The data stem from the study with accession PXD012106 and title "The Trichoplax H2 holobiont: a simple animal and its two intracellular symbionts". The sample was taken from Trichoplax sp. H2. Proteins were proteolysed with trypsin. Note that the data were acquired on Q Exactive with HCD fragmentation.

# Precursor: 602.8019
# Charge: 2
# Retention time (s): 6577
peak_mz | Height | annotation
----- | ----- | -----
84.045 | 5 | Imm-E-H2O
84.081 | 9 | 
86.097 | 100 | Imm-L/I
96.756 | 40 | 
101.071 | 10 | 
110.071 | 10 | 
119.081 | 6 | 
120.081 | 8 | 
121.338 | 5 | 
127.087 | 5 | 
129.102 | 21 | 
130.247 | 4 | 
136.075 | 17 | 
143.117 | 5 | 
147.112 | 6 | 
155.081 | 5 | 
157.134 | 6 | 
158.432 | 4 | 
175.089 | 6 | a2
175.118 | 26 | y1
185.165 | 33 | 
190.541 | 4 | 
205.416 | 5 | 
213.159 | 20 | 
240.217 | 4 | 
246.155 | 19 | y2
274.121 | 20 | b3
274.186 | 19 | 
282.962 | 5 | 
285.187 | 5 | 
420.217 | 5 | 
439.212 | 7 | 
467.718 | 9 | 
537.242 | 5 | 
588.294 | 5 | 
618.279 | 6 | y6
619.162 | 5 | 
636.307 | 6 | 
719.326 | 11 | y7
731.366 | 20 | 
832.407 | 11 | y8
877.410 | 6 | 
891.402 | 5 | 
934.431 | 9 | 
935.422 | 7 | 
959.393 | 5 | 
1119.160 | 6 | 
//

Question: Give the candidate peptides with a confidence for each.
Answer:
  MAAVITAEGDAR	very strong, 99%

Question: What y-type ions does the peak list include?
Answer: y1, y2, y6, y7 and y8.

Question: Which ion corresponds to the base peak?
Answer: Peak m/z 86.097 -> Imm-L/I: the immonium ion of leucine or isoleucine.